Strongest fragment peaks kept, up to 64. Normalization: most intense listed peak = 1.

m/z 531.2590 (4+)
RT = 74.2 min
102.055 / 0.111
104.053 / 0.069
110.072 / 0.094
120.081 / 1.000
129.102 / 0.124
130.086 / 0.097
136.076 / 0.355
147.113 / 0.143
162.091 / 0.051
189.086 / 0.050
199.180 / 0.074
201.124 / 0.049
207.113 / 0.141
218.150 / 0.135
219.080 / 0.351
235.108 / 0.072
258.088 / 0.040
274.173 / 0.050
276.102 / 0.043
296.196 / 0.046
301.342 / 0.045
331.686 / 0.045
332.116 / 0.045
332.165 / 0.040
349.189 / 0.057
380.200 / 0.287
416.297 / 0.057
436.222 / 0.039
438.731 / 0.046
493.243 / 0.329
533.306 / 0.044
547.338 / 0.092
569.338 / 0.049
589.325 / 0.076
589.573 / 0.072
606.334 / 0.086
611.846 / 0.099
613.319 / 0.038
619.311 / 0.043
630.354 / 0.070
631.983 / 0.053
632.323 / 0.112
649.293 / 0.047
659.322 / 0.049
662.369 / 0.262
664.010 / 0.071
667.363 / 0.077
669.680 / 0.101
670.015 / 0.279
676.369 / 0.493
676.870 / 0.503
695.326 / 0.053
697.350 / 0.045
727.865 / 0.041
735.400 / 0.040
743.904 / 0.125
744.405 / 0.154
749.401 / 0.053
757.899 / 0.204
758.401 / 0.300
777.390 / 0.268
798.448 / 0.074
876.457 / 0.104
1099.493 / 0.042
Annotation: 147.113 y1, 416.297 y3, 547.338 y4, 274.173 y4²⁺, 662.369 y5, 331.686 y5²⁺, 777.390 y6, 876.457 y7, 438.731 y7²⁺, 697.350 y12²⁺, 235.108 b2, 129.102 y1-H2O, 130.086 y1-NH3, 207.113 a2, 102.055 imm(E), 104.053 imm(M), 110.072 imm(H), 120.081 imm(F)
Shortlist: {"FSEDLHLSSTEVDDMIRK": 0.90}
Formula: C90H144N24O33S; Theoretical neutral mass: 2121.0048 Da; Matched intensity: 34%; Bond coverage: 8 of 17; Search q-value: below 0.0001; Order not shown by the fragments: F1-S2, E3-H6, L7-E11, I16-R17
Looks chimeric with: IIREGPTGRLEEYLGSMAK [z=4] - 218.150 y2, 349.189 y3, 436.222 y4, 493.243 y5, 569.338 b5

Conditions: In terms of species, the sample is from Mus musculus. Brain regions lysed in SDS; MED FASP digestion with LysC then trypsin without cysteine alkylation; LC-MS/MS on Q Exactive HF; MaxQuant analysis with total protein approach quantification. The sample: strain: C57BL/10J; extract: SDS lysate, MED FASP LysC and trypsin digest. The peptides result from digestion with trypsin. Mass spectrometer: Q Exactive HF. Fragmentation method: HCD.